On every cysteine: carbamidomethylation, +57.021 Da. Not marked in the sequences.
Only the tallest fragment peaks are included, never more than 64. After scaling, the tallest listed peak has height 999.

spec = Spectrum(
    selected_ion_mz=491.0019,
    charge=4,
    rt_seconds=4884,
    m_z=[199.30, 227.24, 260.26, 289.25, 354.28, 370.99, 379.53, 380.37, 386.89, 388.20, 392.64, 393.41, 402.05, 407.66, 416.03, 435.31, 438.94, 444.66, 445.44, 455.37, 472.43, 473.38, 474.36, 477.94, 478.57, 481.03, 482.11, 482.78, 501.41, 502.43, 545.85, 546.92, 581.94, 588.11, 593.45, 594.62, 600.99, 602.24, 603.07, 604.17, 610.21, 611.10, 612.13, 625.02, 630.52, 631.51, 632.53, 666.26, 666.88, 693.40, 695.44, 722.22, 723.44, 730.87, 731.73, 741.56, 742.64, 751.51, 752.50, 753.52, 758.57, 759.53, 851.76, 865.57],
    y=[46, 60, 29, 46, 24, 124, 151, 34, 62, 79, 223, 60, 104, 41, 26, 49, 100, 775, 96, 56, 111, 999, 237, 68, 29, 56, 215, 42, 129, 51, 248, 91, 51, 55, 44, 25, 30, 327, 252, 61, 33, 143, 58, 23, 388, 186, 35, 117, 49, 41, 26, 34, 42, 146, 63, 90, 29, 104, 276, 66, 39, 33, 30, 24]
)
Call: AQ(deam)KDEEKMEIQEIQLK
Estimated probability: 85%
Other contenders: something unlisted 15%
Formula: C83H141N21O31S
Calculated monoisotopic mass: 1959.9823 Da
Matched intensity: 36%
From protein: Tropomyosin alpha-1 chain (TPM1, P09493)
Location: 134-149
Observed mass: 1959.978 Da
Fragment assignments:
ion	m/z
y2	260.26
y3	388.20
y4	501.41
y6	758.57
b9++	545.85
b10++	602.24
b10+++	402.05
b11++	666.26
b11+++	444.66
b12++	730.87
y6-NH3	741.56
b8-H2O++	472.43
y5 or y10++	630.52
y4 13C	502.43
y6-NH3 13C	742.64

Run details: The sample was taken from Homo sapiens. The proteins had been digested by trypsin. Fragmentation by CID. Low-resolution MS/MS; allow 0.5 m/z on fragment masses.